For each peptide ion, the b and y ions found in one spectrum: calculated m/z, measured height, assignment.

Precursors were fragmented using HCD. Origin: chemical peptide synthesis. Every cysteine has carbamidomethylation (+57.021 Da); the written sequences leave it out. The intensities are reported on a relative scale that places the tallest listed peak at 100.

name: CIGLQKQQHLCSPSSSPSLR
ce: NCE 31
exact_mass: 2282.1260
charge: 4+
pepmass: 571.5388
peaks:
175.119: 9 <y1>
236.648: 46 <y4^2>
274.122: 13 <b2>
280.164: 8 <y5^2>
288.203: 4 <y2>
331.143: 13 <b3>
375.235: 22 <y3>
415.722: 6 <y8^2>
444.228: 5 <b4>
472.288: 100 <y4>
485.239: 3 <b12^3>
547.282: 11 <b9^2>
559.320: 23 <y5>
603.824: 9 <b10^2>
646.352: 34 <y6>
664.325: 1 <y12^2>
670.678: 3 <y18^3>
683.840: 9 <b11^2>
700.381: 1 <b6>
727.356: 33 <b12^2>
728.354: 15 <y13^2>
733.384: 16 <y7>
819.398: 8 <b14^2>
830.437: 6 <y8>
862.914: 1 <b15^2>
917.469: 1 <y9>
1093.557: 4 <b9>

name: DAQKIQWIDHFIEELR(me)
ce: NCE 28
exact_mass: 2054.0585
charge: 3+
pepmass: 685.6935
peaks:
187.071: 4 <b2>
302.219: 5 <y2>
315.130: 4 <b3>
443.225: 3 <b4>
479.261: 4 <y7^2>
536.775: 5 <y8^2>
560.304: 11 <y4>
593.317: 4 <y9^2>
673.388: 19 <y5>
686.356: 100 <y10^2>
748.388: 3 <b12^2>
750.386: 10 <y11^2>
806.928: 21 <y12^2>
820.456: 16 <y6>
870.975: 19 <y13^2>
957.515: 3 <y7>
1072.542: 4 <y8>
1098.558: 5 <b9>

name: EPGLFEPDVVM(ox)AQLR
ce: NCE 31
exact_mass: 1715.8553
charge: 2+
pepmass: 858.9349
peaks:
175.119: 7 <y1>
284.124: 4 <b3>
288.203: 5 <y2>
397.208: 5 <b4>
416.262: 3 <y3>
487.299: 6 <y4>
522.779: 15 <y9^2>
544.277: 8 <b5>
634.334: 9 <y5>
673.319: 6 <b6>
733.403: 10 <y6>
794.414: 4 <y14^2>
832.471: 8 <y7>
947.498: 5 <y8>
1044.551: 100 <y9>
1173.593: 28 <y10>
1320.662: 21 <y11>
1490.767: 3 <y13>

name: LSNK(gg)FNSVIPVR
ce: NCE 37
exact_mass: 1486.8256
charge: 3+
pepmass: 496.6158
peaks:
175.119: 28 <y1>
186.124: 7 <y3^2>
201.123: 8 <b2>
242.666: 1 <y4^2>
274.187: 5 <y2>
315.166: 1 <b3>
371.240: 100 <y3>
484.324: 68 <y4>
557.304: 6 <b4>
583.393: 21 <y5>
670.425: 23 <y6>
704.373: 4 <b5>
784.468: 13 <y7>
818.416: 1 <b6>
905.448: 3 <b7>
931.536: 7 <y8>
1004.516: 1 <b8>